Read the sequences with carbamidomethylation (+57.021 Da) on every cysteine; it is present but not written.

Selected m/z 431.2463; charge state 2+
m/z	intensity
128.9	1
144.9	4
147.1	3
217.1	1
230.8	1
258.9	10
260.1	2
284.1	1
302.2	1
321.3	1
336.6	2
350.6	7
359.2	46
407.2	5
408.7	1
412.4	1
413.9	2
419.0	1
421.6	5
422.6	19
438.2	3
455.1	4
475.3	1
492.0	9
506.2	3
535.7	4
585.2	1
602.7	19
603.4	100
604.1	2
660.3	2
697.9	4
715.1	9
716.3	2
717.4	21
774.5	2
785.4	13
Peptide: SGNPVFLK
Estimated confidence: 99%
Other candidates: none
Modifications: none
Share of listed intensity explained: 68%
Backbone bonds with an ion: 6 of 7
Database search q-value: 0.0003
Protein's organism: Akkermansia muciniphila
Residues whose order the peaks leave open: F6-L7
Peaks accounted for:
* 144.9 = b2
* 147.1 = y1
* 258.9 = b3
* 359.2 = y6(2+)
* 407.2 = y3
* 438.2 = b5-NH3
* 455.1 = b5
* 506.2 = y4
* 603.4 = y5
* 715.1 = b7
* 716.3 = b7 isotope
* 717.4 = y6
* 774.5 = y7

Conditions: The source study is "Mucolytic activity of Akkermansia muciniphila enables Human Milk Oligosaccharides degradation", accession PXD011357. The sample analysed here came from Akkermansia muciniphila ATCC BAA-835. Cell pellets lysed in SDS/DTT buffer by sonication; 40 µg protein run on a Bis-Tris gel, each lane cut into 3 slices, in-gel trypsin digestion; nLC-MS/MS on LTQ-Orbitrap XL, MaxQuant label-free quantification. Sample details: strain: Muc T (ATCC BAA-835); material: cells; genotype: wild type; medium: basal medium with 0.5% purified mucin; time: 15 h. Digestion: trypsin. Precursor fragmentation: CID. Low-resolution MS/MS; allow 0.5 m/z on fragment masses.